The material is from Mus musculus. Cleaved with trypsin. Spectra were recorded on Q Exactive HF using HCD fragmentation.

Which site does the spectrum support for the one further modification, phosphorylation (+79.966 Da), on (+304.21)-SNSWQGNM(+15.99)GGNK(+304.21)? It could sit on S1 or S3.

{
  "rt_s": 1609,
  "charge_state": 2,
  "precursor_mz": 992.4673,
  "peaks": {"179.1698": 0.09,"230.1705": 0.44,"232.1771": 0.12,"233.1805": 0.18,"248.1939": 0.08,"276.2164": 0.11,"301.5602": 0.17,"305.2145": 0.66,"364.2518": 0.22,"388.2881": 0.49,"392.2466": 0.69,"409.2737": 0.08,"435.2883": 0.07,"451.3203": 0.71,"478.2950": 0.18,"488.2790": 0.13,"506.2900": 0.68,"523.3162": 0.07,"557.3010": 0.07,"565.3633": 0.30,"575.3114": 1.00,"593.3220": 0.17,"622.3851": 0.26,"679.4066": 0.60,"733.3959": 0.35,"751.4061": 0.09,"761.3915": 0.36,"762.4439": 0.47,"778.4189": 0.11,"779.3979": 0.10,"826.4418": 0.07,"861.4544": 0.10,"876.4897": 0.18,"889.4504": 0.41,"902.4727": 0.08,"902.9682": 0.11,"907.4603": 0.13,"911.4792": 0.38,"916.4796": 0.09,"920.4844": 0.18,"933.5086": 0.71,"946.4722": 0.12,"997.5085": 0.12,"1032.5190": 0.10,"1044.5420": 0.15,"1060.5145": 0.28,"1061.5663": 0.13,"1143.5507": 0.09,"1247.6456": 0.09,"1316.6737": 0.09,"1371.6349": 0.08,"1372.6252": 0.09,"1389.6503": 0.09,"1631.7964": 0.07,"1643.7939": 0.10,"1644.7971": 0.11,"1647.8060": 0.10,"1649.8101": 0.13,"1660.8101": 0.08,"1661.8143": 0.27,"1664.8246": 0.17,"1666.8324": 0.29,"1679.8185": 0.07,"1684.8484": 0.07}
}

b1 at 392.2466 and b2 at 506.2900 will fit S3 but will not fit S1. Position of the modification: S3. Written out: (+304.21)-SNS(+79.97)WQGNM(+15.99)GGNK(+304.21).

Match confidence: confident, 99%
Ion assignments:
m/z 305.2145: tag ion
m/z 364.2518: a1
m/z 392.2466: b1
m/z 451.3203: y1
m/z 478.2950: a2
m/z 488.2790: b2-H2O
m/z 506.2900: b2
m/z 565.3633: y2
m/z 575.3114: b3-H3PO4
m/z 622.3851: y3
m/z 679.4066: y4
m/z 761.3915: b4-H3PO4
m/z 762.4439: y5-CH4SO
m/z 826.4418: y5
m/z 876.4897: y6-CH4SO
m/z 889.4504: b5-H3PO4
m/z 933.5086: y7-CH4SO
m/z 946.4722: b6-H3PO4
m/z 997.5085: y7
m/z 1060.5145: b7-H3PO4
m/z 1061.5663: y8-CH4SO
m/z 1247.6456: y9-CH4SO